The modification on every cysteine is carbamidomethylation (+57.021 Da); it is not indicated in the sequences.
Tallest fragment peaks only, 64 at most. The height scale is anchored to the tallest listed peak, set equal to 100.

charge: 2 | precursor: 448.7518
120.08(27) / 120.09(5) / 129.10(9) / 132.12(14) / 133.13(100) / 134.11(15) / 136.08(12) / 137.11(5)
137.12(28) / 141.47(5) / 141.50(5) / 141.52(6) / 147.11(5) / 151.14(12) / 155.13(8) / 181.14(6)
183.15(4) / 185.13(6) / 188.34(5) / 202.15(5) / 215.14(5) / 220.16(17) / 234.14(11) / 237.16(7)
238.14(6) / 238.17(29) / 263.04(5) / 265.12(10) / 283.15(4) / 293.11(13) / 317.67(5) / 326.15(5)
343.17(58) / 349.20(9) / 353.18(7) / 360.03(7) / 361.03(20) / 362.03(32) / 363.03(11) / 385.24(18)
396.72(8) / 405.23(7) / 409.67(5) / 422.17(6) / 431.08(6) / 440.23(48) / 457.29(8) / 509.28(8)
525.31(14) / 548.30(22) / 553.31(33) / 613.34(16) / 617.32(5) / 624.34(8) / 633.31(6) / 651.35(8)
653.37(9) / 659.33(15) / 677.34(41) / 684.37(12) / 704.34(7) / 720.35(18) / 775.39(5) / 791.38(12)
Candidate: SK(+4.03)EYFSK(+4.03) (firm)
Modifications: a SILAC label on K2 and a SILAC label on K7 | Monoisotopic mass: 895.4891 Da | Precursor error: -0.1 ppm | Bond coverage: 6 of 6 | Precursor neutral mass: 895.489 Da
What each peak is:
151.14: y(1) +K(+4.03)
238.17: y(2) +S
385.24: y(3) +F
548.30: y(4) +Y
677.34: y(5) +E
405.23: y(6)++ +K(+4.03)
220.16: b(2) +SK(+4.03)
349.20: b(3) +E
659.33: b(5) +YF
133.13: y(1)-H2O
134.11: y(1)-NH3
396.72: y(6)-NH3++
202.15: b(2)-H2O
120.08: immonium F
136.08: immonium Y

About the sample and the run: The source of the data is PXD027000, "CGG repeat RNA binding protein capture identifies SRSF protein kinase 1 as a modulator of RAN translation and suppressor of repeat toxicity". Taxon: Homo sapiens. Conditions of this sample: strain: HEK293T; material: cells; extract: FLAG pull-down of PP7-tagged RNA. Proteins were proteolysed with trypsin. How were the spectra acquired? On Orbitrap Fusion, using HCD.